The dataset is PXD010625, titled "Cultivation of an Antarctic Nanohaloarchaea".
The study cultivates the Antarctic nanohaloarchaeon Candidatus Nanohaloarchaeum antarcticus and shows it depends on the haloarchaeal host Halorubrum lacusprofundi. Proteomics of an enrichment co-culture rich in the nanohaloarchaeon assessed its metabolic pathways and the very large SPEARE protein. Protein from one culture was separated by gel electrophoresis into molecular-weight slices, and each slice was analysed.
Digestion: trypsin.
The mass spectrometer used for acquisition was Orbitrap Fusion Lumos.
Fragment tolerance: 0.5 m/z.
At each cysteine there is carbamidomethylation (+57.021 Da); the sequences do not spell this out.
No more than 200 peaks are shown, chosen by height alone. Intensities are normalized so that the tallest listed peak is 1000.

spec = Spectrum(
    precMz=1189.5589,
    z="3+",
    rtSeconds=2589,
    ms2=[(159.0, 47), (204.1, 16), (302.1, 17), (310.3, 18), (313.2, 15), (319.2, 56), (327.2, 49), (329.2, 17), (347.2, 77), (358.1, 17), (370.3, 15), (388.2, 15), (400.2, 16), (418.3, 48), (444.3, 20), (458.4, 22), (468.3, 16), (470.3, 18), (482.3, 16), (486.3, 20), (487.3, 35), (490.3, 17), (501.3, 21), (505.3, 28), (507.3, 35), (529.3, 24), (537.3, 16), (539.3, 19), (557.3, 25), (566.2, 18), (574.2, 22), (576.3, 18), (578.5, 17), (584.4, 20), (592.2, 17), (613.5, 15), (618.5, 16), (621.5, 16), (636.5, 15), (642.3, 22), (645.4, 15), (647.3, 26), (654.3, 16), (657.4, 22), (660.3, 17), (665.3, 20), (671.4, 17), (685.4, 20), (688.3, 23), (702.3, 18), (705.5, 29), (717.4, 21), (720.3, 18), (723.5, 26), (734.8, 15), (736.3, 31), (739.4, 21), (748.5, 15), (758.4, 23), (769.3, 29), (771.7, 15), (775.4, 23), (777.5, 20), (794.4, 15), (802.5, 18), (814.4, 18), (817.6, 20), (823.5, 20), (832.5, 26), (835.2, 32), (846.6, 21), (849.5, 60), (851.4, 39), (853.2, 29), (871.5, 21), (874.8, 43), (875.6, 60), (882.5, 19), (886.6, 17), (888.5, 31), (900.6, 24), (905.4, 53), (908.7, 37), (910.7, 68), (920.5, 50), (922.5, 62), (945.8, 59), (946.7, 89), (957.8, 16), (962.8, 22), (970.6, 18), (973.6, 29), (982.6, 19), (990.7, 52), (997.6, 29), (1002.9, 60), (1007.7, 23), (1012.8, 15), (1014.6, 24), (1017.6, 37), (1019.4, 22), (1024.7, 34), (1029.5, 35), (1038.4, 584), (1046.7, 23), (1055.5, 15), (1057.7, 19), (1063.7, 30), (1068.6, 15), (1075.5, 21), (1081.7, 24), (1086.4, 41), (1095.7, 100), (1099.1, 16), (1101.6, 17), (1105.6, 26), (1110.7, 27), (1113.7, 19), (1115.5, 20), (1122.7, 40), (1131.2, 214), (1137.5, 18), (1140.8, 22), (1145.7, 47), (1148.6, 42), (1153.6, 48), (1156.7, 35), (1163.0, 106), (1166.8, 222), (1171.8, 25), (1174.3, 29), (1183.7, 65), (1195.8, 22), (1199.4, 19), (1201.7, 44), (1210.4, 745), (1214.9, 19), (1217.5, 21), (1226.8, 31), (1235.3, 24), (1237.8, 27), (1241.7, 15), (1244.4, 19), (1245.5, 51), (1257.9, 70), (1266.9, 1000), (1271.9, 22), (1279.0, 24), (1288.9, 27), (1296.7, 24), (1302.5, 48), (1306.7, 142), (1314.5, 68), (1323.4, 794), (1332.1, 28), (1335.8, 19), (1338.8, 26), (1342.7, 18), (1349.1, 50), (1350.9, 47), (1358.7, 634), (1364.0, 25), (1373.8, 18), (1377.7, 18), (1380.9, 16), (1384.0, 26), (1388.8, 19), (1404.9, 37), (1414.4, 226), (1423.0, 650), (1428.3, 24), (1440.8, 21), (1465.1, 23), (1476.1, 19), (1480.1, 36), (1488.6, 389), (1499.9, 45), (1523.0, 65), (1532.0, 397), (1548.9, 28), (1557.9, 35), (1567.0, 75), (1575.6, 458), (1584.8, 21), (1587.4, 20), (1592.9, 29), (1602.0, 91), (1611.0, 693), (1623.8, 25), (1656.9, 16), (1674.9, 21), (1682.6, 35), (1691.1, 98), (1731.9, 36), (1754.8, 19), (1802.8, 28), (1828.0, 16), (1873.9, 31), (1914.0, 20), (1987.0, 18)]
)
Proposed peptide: WCASSMQAIISAADAIAAGNRDCIIAGGVENMSR (0.99)
PTMs: only the fixed ones
Formula: C146H240N46O50S4
Theoretical neutral mass: 3565.6534 Da
Explained intensity: 61%
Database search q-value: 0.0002
Observed mass: 3565.655 Da
Residues whose order the peaks leave open: A15-I25, G27-E30, N31-R34
Peak labels: 347.2 b2, 418.3 b3, 505.3 b4, 507.3 y4, 717.4 y6-H2O, 849.5 y8, 851.4 b7, 920.5 y9, 922.5 b8, 1038.4 y20(2+), 1095.7 y21(2+), 1131.2 y22(2+) or b22(2+), 1148.6 b10, 1166.8 y23(2+), 1210.4 y24(2+), 1266.9 y25(2+), 1306.7 y12 or b12, 1323.4 y26(2+), 1358.7 y27(2+), 1423.0 y28(2+), 1488.6 y29(2+), 1532.0 y30(2+), 1575.6 y31(2+), 1602.0 y32-H2O(2+), 1611.0 y32(2+), 1691.1 y33(2+)